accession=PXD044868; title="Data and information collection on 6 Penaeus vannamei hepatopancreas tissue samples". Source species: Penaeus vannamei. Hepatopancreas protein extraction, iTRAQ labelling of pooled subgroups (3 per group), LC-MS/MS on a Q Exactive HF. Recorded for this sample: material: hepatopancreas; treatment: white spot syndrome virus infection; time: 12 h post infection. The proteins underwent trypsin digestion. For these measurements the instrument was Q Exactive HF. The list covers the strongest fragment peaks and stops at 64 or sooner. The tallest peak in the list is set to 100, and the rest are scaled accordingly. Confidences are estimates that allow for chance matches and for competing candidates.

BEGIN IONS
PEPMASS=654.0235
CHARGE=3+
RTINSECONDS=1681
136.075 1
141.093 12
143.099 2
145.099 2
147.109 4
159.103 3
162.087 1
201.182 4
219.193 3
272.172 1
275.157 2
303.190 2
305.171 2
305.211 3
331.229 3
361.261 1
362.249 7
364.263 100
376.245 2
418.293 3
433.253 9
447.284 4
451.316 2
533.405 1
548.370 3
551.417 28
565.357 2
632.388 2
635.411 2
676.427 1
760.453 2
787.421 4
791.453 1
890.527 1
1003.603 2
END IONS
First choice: [iTRAQ8plex]-AAPGGELSTGSYNK[iTRAQ8plex] (confidence 0.90)
Molecular formula: C71[13C]14H138N22[15N]2O28
Calculated mass: 1959.0523 Da
Precursor mass error: -1.8 ppm
Share of listed intensity explained: 8%
Bond coverage: 5 of 13
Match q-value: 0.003
Residues the ladder does not order: P3-E6, L7-Y12
Identified fragments: 136.075 imm. Y | 305.211 cleaved tag | 376.245 b1+ | 447.284 b2+ | 451.316 y1+ | 565.357 y2+ | 787.421 b6+